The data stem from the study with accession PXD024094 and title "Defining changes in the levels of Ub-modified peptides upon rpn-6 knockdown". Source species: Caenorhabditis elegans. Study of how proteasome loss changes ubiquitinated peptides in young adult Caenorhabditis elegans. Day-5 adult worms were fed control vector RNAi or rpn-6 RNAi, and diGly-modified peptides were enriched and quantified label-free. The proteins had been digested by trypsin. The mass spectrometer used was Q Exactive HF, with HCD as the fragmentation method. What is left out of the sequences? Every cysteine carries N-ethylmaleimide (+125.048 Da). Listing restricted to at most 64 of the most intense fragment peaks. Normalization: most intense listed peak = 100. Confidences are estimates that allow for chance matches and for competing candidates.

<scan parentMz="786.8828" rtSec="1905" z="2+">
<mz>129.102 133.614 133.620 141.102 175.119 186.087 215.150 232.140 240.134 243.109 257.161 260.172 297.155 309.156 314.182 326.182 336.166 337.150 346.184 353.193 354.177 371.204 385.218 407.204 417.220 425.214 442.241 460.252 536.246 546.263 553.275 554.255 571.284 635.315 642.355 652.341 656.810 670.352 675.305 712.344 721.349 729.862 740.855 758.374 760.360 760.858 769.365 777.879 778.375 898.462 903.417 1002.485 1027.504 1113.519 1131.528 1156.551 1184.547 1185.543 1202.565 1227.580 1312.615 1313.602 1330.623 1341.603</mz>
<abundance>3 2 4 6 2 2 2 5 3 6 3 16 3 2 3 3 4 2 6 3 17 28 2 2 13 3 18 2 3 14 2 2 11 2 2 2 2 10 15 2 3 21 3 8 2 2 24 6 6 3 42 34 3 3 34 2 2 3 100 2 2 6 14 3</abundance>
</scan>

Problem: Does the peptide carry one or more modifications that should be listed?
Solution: Yes: a diglycine remnant of ubiquitin on K1.

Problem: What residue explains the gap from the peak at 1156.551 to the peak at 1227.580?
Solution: For a gap of 71.029, the match is alanine (A), with residue mass 71.037.

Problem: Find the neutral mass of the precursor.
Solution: M = (m/z − 1.00728) × 2 = 1571.751 Da.

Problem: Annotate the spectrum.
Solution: {"y1+": 175.119, "int. AN": 186.087, "a1+": 215.150, "y2+": 232.140, "int. ANG": 243.109, "y3+": 346.184, "b2-H2O+": 353.193, "b2-NH3+": 354.177, "b2+": 371.204, "y4+": 417.220, "b3-NH3+": 425.214, "b3+": 442.241, "y5+": 546.263, "b4-H2O+": 553.275, "b4-NH3+": 554.255, "b4+": 571.284, "a5+": 642.355, "b5-H2O+": 652.341, "y12-H2O++": 656.810, "b5+": 670.352, "y6+": 675.305, "p-H2O++": 777.879, "p-NH3++": 778.375, "b7+": 898.462, "y8+": 903.417, "y9+": 1002.485, "b8+": 1027.504, "y10-H2O+": 1113.519, "y10+": 1131.528, "b9+": 1156.551, "y11-H2O+": 1184.547, "y11-NH3+": 1185.543, "y11+": 1202.565, "b10+": 1227.580, "y12-H2O+": 1312.615, "y12-NH3+": 1313.602, "y12+": 1330.623}

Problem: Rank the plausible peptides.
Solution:
1. K(gg)QAEVDLEEANGR [0.99]